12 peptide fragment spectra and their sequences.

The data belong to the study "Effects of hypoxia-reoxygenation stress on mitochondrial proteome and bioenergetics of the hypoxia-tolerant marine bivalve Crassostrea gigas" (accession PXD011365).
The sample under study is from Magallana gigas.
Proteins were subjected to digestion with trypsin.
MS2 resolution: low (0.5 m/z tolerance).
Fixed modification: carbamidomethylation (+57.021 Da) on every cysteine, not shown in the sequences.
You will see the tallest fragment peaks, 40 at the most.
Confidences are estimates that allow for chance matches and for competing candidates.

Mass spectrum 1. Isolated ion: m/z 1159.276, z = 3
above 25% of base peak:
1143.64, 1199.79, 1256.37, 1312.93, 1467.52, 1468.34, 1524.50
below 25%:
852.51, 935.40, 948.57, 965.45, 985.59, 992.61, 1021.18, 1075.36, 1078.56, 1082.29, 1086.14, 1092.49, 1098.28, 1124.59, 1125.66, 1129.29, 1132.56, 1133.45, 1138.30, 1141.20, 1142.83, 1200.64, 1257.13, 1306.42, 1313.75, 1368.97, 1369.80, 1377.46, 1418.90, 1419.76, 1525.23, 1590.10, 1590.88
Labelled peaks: y18 2+ 985.59; y19 2+ 1021.18; y21 2+ 1142.83; y22 2+ 1199.79; y23 2+ 1256.37; y24 2+ 1312.93; y26 2+ 1418.90; y27 2+ 1467.52; y28 2+ 1524.50; y29 2+ 1590.10; b8 852.51; b9 965.45; b10 1078.56; b22 2+ 1141.20; b9-NH3 948.57
Hits:
1) ALIMNPVLLLLDEATSALDAESEHLVQEAVDR (confidence 90%)
Elemental formula: C151H251N39O52S
Monoisotopic mass: 3474.7916 Da
Observed mass: 3474.806 Da

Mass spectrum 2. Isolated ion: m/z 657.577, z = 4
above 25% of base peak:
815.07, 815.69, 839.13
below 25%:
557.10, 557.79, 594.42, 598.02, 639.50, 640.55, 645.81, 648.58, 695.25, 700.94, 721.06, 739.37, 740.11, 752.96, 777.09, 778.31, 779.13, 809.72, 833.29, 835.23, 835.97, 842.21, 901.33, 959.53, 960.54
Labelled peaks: y12 2+ 721.06; y14 2+ 835.23; y14 3+ 557.10; y18 3+ 700.94; y19 3+ 739.37; y20 3+ 777.09; y21 3+ 815.07; y22 3+ 839.13
Hits:
1) LADIDKDGMLDMDEWALANHLIK (confidence 90%)
Elemental formula: C115H183N29O37S2
Monoisotopic mass: 2626.2771 Da
Protein: EH domain-containing protein 1 (CGI_10005813, K1PWB9)
Observed mass: 2626.279 Da

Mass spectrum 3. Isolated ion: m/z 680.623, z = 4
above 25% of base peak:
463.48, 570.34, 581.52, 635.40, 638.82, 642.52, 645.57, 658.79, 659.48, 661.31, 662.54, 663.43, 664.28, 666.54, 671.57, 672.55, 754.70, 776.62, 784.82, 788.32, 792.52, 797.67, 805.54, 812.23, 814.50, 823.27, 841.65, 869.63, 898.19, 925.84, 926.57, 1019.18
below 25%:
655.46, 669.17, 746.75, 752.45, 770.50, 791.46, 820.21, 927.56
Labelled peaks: y7 659.48; y8 788.32; y9 2+ 463.48; y13 2+ 662.54; y15 2+ 776.62; y20 2+ 1019.18; b5 570.34; b7 770.50; b15 2+ 812.23; b17 2+ 898.19; b21 3+ 754.70; b7-H2O 752.45; a6 655.46; b12 2+ or y7-NH3 642.52
Hits:
1) RGDQILSVNGKDLLLATHEEAAGALK (confidence 99%)
Elemental formula: C117H199N35O39
Monoisotopic mass: 2718.4664 Da
Observed mass: 2718.463 Da

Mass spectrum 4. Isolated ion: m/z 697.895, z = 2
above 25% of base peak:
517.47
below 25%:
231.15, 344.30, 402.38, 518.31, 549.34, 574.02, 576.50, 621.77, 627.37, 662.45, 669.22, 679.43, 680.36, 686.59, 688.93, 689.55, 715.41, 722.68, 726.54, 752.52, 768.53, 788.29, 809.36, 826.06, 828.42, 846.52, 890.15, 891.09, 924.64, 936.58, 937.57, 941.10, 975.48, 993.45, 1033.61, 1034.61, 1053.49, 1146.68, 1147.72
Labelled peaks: y5 627.37; y8 936.58; y9 1033.61; y9 2+ 517.47; y10 1146.68; y10 2+ 574.02; b7 768.53; b2-H2O 231.15; b3-H2O 344.30; p-H2O 2+ 688.93; y8 isotope 937.57; y9 isotope 1034.61; y10 isotope 1147.72
Hits:
1) FTLPPIVFAAYR (confidence 90%)
Elemental formula: C70H103N15O15
Monoisotopic mass: 1393.7758 Da
Observed mass: 1393.775 Da

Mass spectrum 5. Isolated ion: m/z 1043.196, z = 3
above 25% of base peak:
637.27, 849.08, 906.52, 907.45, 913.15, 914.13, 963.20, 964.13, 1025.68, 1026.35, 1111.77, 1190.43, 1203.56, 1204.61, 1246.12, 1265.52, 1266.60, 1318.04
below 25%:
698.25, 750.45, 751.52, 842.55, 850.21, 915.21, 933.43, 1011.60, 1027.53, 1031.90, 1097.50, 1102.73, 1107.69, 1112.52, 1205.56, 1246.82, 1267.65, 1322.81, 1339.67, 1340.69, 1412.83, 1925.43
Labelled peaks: y7 637.27; y8 750.45; y10 906.52; y13 1203.56; b12 1339.67; b15 2+ 849.08; b17 2+ 963.20; b18 2+ 1011.60; b20 2+ 1111.77; b23 2+ 1246.12; b25 2+ 1318.04; b10-NH3 1097.50; b20-H2O 2+ 1102.73; b24-H2O 2+ 1265.52; y10 isotope 907.45; y13 isotope 1204.61; b12 isotope 1340.69
Hits:
1) MVELLGEERGPQDIEEVPTVGVIGSGGGFR (confidence 90%)
Elemental formula: C135H219N37O46S
Monoisotopic mass: 3126.5656 Da
Observed mass: 3126.566 Da

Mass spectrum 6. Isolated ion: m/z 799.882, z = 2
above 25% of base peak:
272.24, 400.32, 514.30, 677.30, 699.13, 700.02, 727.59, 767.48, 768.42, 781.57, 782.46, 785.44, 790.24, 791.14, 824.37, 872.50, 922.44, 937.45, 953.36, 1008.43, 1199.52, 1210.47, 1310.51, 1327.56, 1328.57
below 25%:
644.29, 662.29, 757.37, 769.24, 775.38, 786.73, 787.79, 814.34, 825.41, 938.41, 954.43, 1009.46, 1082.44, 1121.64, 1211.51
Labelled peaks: y2 272.24; y3 400.32; y4 514.30; y5 677.30; y6 824.37; y7 937.45; y8 1008.43; y9 1121.64; b7 662.29; b8 775.38; b9 922.44; b11 1199.52; b12 1327.56; b7-H2O 644.29; b8-H2O 757.37; b12-NH3 1310.51; p-H2O 2+ 791.14; y6 isotope 825.41; y7 isotope 938.41; y8 isotope 1009.46; b12 isotope 1328.57
Hits:
1) GSFGELALM(+15.99)YNQPR (confidence 99%)
Elemental formula: C70H107N19O22S
Monoisotopic mass: 1597.7559 Da
Observed mass: 1597.749 Da

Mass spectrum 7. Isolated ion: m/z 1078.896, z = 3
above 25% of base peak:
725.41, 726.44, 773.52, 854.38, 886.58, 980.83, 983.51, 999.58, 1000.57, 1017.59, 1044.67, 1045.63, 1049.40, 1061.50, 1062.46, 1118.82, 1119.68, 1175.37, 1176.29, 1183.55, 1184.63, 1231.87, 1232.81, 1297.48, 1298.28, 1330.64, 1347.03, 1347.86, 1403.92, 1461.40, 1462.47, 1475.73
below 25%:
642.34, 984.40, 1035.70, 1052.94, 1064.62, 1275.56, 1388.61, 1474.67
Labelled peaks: y7 725.41; y8 854.38; y9 983.51; y11 1183.55; y12 1330.64; y14 1474.67; y19 2+ 980.83; y21 2+ 1118.82; y22 2+ 1175.37; y23 2+ 1231.87; y24 2+ 1297.48; y25 2+ 1347.03; b6 642.34; b9 999.58; y15 2+ or b7 773.52; y17 2+ or b8 886.58; y7 isotope 726.44; y9 isotope 984.40
Hits:
1) SVKDLVMLLFETSLLASGFSLEEPGTHASR (confidence 90%)
Elemental formula: C144H232N36O46S
Monoisotopic mass: 3233.6642 Da
Observed mass: 3233.666 Da

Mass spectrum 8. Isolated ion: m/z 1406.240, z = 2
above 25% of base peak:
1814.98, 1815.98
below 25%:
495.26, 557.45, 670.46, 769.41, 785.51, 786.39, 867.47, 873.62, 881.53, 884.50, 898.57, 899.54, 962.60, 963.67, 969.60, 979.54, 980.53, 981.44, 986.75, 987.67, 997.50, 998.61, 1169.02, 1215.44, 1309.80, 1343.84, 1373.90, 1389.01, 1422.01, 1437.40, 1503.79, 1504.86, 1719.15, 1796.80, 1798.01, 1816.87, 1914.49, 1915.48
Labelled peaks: y8 873.62; y9 986.75; y12 1343.84; y13 1503.79; y16 1814.98; b5 557.45; b6 670.46; b7 785.51; b8 898.57; b9 997.50; y7-NH3 769.41; b8-NH3 881.53; b9-H2O 979.54; b9-NH3 980.53; b9-NH3 isotope 981.44; b9 isotope 998.61; y13 isotope 1504.86; y16 isotope 1815.98
Hits:
1) NLTDLIDLVPTLCEDLLSSVDQPLK (confidence 90%)
Elemental formula: C123H207N29O43S
Monoisotopic mass: 2810.4623 Da
Observed mass: 2810.465 Da

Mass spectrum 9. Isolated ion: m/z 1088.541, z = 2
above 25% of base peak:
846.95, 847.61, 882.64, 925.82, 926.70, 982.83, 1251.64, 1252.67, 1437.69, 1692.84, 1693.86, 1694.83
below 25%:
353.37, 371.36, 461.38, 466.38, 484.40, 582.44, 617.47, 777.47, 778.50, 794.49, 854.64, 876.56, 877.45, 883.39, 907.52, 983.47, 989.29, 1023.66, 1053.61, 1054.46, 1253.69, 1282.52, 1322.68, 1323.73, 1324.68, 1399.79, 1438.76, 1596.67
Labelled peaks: y4 461.38; y6 617.47; y7 777.47; y8 876.56; y9 1023.66; y11 1251.64; y12 1322.68; y13 1437.69; y16 1692.84; y16 2+ 846.95; y17 2+ 882.64; y19 2+ 982.83; b5 484.40; b9 854.64; b14 1399.79; b5-H2O 466.38; b10-H2O 907.52; y18 2+ or b10 925.82; y7 isotope 778.50; y8 isotope 877.45; y11 isotope 1252.67; y12 isotope 1323.73; y13 isotope 1438.76; y16 isotope 1693.86
Hits:
1) VIISAPSADAPMFVCGVNAEK (confidence 99%)
Elemental formula: C95H154N24O30S2
Monoisotopic mass: 2175.0704 Da
Observed mass: 2175.067 Da

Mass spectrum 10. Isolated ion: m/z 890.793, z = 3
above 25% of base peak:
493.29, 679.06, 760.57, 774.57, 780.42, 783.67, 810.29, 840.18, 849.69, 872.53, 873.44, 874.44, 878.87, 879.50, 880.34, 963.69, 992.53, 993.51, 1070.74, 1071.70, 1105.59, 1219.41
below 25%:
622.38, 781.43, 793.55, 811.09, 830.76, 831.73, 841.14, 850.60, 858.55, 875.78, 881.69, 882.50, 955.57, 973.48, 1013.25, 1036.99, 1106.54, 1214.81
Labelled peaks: y6 622.38; y8 780.42; y9 879.50; y10 992.53; y11 1105.59; y13 2+ 679.06; y16 2+ 849.69; y18 2+ 963.69; y19 2+ 1013.25; y20 2+ 1070.74; y22 2+ 1214.81; y22 3+ 810.29; b7 858.55; b8 973.48; b13 2+ 783.67; b14 2+ 840.18; b22 2+ 1219.41; b8-H2O 955.57; b13-H2O 2+ 774.57; y8 isotope 781.43; y9 isotope 880.34; y10 isotope 993.51; y11 isotope 1106.54
Hits:
1) EICKDVLDILDNHLIVSATTGESK (confidence 99%)
Elemental formula: C114H192N30O41S
Monoisotopic mass: 2669.3582 Da
Observed mass: 2669.357 Da

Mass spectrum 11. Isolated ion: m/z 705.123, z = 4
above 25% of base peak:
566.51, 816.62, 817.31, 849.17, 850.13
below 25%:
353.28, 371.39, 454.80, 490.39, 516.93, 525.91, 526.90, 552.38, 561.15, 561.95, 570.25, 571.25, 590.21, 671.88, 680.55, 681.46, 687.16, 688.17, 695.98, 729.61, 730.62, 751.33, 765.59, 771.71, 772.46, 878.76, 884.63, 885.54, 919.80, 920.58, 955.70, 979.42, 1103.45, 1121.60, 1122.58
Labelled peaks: y15 2+ 729.61; y18 2+ 849.17; y18 3+ 566.51; y19 2+ 884.63; y21 2+ 955.70; y28 3+ 816.62; b4 371.39; b12 979.42; b12 2+ 490.39; b13 2+ 525.91; b14 1121.60; b4-H2O 353.28; b17-H2O 2+ 671.88; b14 isotope 1122.58
Hits:
1) LASVPSGGPAAAAAPAAGASAAAPAEAKKEEK (confidence 90%)
Elemental formula: C121H201N35O42
Monoisotopic mass: 2816.4668 Da
Observed mass: 2816.463 Da

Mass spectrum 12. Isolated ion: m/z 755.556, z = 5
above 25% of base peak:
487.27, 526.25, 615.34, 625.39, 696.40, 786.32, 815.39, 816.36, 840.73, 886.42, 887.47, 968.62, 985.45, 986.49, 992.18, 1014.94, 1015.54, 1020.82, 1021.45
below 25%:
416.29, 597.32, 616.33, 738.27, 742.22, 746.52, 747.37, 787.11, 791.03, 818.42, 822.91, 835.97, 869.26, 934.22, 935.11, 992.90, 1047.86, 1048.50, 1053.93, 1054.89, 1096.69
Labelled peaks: y3 416.29; y4 487.27; y5 615.34; y9 985.45; y15 2+ 835.97; y18 2+ 992.90; b27 3+ 1020.82; b28 3+ 1053.93; b29 3+ 1096.69; y5-H2O 597.32; y6-H2O 696.40; y5 isotope 616.33; y9 isotope 986.49
Hits:
1) DVDETKDWIDEKDEALNSDNFGHDLASVQALQR (confidence 90%)
Elemental formula: C160H245N45O61
Monoisotopic mass: 3772.7453 Da
Protein: Spectrin alpha chain (CGI_10025721, K1R401)
Observed mass: 3772.744 Da